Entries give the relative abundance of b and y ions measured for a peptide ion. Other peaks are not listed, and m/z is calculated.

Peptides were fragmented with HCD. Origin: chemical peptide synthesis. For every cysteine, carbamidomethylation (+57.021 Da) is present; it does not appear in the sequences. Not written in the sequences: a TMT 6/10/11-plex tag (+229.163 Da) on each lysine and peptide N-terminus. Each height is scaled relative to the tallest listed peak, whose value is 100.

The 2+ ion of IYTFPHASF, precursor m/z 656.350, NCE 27
166.086	6	y1+
324.155	2	y3+
343.254	3	b1+
461.214	5	y4+
494.776	84	b6++
506.318	3	b2+
558.267	24	y5+
573.811	54	b8++
607.365	18	b3+
705.336	3	y6+
754.434	100	b4+
806.383	1	y7+
851.486	8	b5+
988.545	13	b6+

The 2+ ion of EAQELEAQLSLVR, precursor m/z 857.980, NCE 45
175.119	76	y1+
274.187	11	y2+
359.213	76	b1+
387.271	8	y3+
430.250	41	b2+
474.303	10	y4+
558.308	49	b3+
587.388	6	y5+
687.351	100	b4+
715.446	3	y6+
786.483	18	y7+
800.435	33	b5+
915.526	4	y8+
929.478	35	b6+
1000.515	14	b7+
1028.610	7	y9+
1128.573	6	b8+
1157.652	2	y10+
1285.711	1	y11+
1356.748	4	y12+

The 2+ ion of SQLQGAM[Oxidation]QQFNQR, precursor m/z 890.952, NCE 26
175.119	49	y1+
303.178	21	y2+
317.202	46	b1+
417.220	17	y3+
445.261	72	b2+
558.345	83	b3+
564.289	19	y4+
686.403	100	b4+
692.347	17	y5+
743.425	25	b5+
814.462	55	b6+
820.406	27	y6+
961.497	19	b7+
967.441	15	y7+
1038.479	7	y8+
1089.556	19	b8+
1095.500	52	y9+
1217.615	17	b9+
1223.559	37	y10+
1336.643	22	y11+
1364.683	17	b10+
1464.701	15	y12+
1478.726	9	b11+
1606.785	11	b12+

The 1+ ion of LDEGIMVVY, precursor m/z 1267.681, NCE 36
343.254	16	b1+
458.281	61	b2+
587.324	36	b3+
644.345	100	b4+
757.429	97	b5+
888.470	89	b6+
987.538	27	b7+
1086.607	6	b8+

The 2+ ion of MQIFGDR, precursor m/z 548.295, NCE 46
175.119	100	y1+
290.146	4	y2+
347.167	7	y3+
361.211	52	b1+
489.269	86	b2+
494.236	10	y4+
602.353	15	b3+
607.320	5	y5+
735.378	4	y6+
749.422	2	b4+
806.443	1	b5+

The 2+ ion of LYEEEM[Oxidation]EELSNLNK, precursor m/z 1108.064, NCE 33
343.254	77	b1+
376.276	100	y1+
490.319	60	y2+
506.318	40	b2+
603.403	29	y3+
635.360	49	b3+
717.446	35	y4+
764.403	41	b4+
804.478	58	y5+
893.445	46	b5+
917.562	41	y6+
1046.604	25	y7+
1169.523	5	b7+
1175.647	17	y8+
1298.566	12	b8+
1322.682	3	y9+
1411.650	6	b9+
1451.725	3	y10+

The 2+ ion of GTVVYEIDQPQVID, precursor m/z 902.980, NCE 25
247.129	3	y2+
346.197	3	y3+
487.308	3	b3+
571.309	32	y5+
586.376	14	b4+
699.367	1	y6+
749.440	10	b5+
878.482	24	b6+
991.566	21	b7+
1106.593	17	b8+
1234.652	100	b9+
1459.763	4	b11+
1558.831	2	b12+

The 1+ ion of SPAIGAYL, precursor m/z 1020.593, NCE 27
295.165	3	y2+
317.202	62	b1+
414.255	2	b2+
423.224	2	y4+
485.292	54	b3+
536.308	6	y5+
598.376	100	b4+
655.398	39	b5+
704.398	72	y7+
726.435	79	b6+
889.498	59	b7+

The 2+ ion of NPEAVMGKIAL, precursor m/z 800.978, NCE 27
316.223	8	y3+
344.213	100	b1+
570.308	15	b3+
629.376	11	y10++
641.346	17	b4+
643.371	28	b8++
699.913	71	b9++
730.502	14	y5+
735.431	91	b10++
740.414	13	b5+
861.543	23	y6+
871.455	10	b6+
960.611	11	y7+
1031.648	10	y8+
1257.744	53	y10+